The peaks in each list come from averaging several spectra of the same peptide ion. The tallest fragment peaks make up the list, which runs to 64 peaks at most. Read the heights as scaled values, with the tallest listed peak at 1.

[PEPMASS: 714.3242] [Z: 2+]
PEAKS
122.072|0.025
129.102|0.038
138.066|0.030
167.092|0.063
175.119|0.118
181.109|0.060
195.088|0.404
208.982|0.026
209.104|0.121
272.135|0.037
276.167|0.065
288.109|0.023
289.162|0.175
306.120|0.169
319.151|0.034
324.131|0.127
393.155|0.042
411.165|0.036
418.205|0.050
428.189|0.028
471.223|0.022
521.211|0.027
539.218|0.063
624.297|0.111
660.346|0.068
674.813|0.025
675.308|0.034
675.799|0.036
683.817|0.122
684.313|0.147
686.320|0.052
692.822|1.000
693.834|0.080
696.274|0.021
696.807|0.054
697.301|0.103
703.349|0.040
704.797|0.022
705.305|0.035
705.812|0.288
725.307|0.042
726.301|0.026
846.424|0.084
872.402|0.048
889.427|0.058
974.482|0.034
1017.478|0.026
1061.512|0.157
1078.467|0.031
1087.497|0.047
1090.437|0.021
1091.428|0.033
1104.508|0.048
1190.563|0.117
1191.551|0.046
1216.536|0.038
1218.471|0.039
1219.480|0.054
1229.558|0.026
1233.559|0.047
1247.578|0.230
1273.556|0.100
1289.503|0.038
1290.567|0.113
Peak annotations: {"175.12": "y1 +R", "289.16": "y2 +N", "418.21": "y3 +E", "703.35": "y5 +NK[+43.0058]", "889.43": "y6 +W", "1017.48": "y7 +Q", "1104.51": "y8 +S", "1233.56": "y9 +E", "1290.57": "y10 +G", "195.09": "b2 +HG", "324.13": "b3 +E", "411.17": "b4 +S", "539.22": "b5 +Q", "725.31": "b6 +W", "272.14": "y2-NH3", "686.32": "y5-NH3", "872.40": "y6-NH3", "1087.50": "y8-NH3", "1216.54": "y9-NH3", "1273.56": "y10-NH3", "306.12": "b3-H2O", "393.16": "b4-H2O", "521.21": "b5-H2O", "167.09": "a2", "697.30": "a6", "705.81": "p-NH3(2+)", "726.30": "b6 13C"}
Best candidate: HGESQWNK[+43.0058]ENR
Confidence in the match: very strong, 99%
Other contenders: n/a
Modified residues: carbamylation on K8
Molecular formula: C58H86N22O21
Calculated monoisotopic mass: 1426.6338 Da
Explained intensity: 43%
Backbone bonds with an ion: 9 of 10
Protein match: 2,3-bisphosphoglycerate-dependent phosphoglycerate mutase (gpmA, P62707)
Protein positions: 11-21
Organism: Escherichia coli

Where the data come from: Derived from Escherichia coli. Frag. method: HCD.